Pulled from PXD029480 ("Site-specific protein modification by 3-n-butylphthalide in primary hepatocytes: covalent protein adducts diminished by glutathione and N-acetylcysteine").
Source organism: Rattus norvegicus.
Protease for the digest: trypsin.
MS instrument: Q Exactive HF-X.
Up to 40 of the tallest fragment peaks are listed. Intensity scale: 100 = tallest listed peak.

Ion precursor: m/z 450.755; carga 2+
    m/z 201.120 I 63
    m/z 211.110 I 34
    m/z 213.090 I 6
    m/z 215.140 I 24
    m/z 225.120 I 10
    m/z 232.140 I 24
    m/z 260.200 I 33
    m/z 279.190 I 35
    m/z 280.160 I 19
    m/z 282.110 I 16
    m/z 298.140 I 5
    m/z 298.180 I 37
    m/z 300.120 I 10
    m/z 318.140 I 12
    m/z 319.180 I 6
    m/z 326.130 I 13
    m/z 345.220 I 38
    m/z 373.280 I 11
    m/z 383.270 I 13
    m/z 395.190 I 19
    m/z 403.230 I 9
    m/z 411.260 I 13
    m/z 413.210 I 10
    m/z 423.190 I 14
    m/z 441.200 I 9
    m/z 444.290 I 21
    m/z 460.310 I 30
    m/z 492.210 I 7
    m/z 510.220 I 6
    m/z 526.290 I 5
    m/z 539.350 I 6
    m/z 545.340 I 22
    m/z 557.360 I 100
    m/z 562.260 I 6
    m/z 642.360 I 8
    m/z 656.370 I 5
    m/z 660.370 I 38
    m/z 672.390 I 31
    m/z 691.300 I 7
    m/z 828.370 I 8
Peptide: EVDPSLIK (99%)
Mods: none
Chemical formula: C40H69N9O14
Intensity explained: 54%
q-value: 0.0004
Taxon: Rattus norvegicus
Observed mass: 899.495 Da
Order not shown by the fragments: E1-V2, I7-K8
Annotated peaks:
260.200,y2 +IK
373.280,y3 +L
460.310,y4 +S
557.360,y5 +P
279.190,y5²⁺
672.390,y6 +D
441.200,b4
539.350,y5-H2O
211.110,b2-H2O
326.130,b3-H2O
423.190,b4-H2O
510.220,b5-H2O
201.120,a2
282.110,int. DPS-H2O
300.120,int. DPS
411.260,int. PSLI